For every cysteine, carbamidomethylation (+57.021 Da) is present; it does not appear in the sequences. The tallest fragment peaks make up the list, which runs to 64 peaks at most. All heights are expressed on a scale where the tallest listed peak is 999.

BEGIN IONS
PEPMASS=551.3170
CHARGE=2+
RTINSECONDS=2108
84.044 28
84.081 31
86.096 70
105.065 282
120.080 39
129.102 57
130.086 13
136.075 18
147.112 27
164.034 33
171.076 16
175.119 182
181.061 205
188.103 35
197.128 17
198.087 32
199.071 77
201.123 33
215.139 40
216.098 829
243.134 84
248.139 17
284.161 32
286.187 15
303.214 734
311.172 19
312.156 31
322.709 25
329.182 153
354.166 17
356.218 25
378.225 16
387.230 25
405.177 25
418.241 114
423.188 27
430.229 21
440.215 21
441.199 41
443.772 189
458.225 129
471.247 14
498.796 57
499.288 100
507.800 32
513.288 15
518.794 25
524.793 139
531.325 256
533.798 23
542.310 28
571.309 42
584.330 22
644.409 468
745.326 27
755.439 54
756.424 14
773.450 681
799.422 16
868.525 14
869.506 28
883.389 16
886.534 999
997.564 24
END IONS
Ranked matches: {"SQLEILDKR": "99%"}
Molecular formula: C47H84N14O16
Mass error: +0.4 ppm
Explained intensity: 84%
Cleavages seen: 8 of 8
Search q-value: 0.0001
Protein's organism: Pisum sativum
Precursor neutral mass: 1100.619 Da
Annotation:
* 175.12 = y1
* 303.21 = y2
* 418.24 = y3
* 531.33 = y4
* 644.41 = y5
* 322.71 = y5++
* 773.45 = y6
* 387.23 = y6++
* 886.53 = y7
* 443.77 = y7++
* 507.80 = y8++
* 216.10 = b2
* 329.18 = b3
* 458.23 = b4
* 571.31 = b5
* 799.42 = b7
* 286.19 = y2-NH3
* 755.44 = y6-H2O
* 756.42 = y6-NH3
* 378.23 = y6-H2O++
* 868.53 = y7-H2O
* 869.51 = y7-NH3
* 997.56 = y8-NH3
* 498.80 = y8-H2O++
* 499.29 = y8-NH3++
* 198.09 = b2-H2O
* 199.07 = b2-NH3
* 311.17 = b3-H2O
* 312.16 = b3-NH3
* 440.22 = b4-H2O
* 441.20 = b4-NH3
* 188.10 = a2
* 430.23 = a4
* 542.31 = p-H2O++
* 215.14 = LE-CO internal
* 243.13 = LE internal
* 356.22 = LEI internal
* 471.25 = EILD internal
* 84.04 = E-H2O immonium
* 84.08 = K-NH3 immonium
* 86.10 = L/I immonium

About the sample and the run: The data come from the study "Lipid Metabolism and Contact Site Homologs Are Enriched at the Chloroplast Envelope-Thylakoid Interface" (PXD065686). Organism(s): Lathyrus oleraceus. Sample details: material: chloroplast membrane fraction; extract: sucrose gradient membrane fraction, in-gel tryptic digest. The proteins were cleaved with trypsin. Spectra were acquired on Orbitrap Eclipse.